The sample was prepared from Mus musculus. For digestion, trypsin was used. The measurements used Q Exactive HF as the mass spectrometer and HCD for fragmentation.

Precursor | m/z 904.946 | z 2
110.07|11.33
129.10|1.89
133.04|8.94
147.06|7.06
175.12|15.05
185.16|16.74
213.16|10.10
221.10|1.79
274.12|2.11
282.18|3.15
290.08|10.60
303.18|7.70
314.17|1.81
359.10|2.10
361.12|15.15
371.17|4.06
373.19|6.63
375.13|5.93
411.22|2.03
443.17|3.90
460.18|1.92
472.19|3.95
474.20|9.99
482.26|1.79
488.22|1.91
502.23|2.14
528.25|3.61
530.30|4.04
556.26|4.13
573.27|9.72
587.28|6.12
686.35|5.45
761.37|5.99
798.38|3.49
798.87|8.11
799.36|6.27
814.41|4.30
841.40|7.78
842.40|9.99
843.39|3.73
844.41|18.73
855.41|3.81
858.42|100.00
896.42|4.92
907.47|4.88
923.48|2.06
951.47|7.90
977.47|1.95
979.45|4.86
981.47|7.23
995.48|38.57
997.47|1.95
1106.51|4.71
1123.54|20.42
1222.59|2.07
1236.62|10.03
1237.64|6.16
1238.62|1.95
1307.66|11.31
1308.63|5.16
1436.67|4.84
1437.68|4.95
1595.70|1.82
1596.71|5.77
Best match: VLC(cam)EALQHPGC(pam)NIQR (0.75); or anything else (0.25)
Measured neutral mass: 1807.877 Da
Peak assignments: 110.07 = Imm-H | 133.04 = Imm-C(cam) | 175.12 = y1 | 185.16 = a2 | 213.16 = b2 | 274.12 = int. LC(cam) | 290.08 = int. C(cam)E | 303.18 = y2 | 314.17 = int. EAL | 361.12 = int. C(cam)EA | 373.19 = b3 | 443.17 = int. PGC(pam)N | 474.20 = int. LC(cam)EA | 502.23 = b4 | 530.30 = y4 | 556.26 = int. PGC(pam)NI | 573.27 = b5 | 686.35 = b6 | 761.37 = y6 | 798.87 = y13(2+) | 814.41 = b7 | 841.40 = y7-NH3 | 855.41 = y14(2+) | 858.42 = y7 | 896.42 = precursor-NH3(2+) | 923.48 = a8 | 951.47 = b8 | 995.48 = y8 | 1106.51 = y9-NH3 | 1123.54 = y9 | 1236.62 = y10 | 1307.66 = y11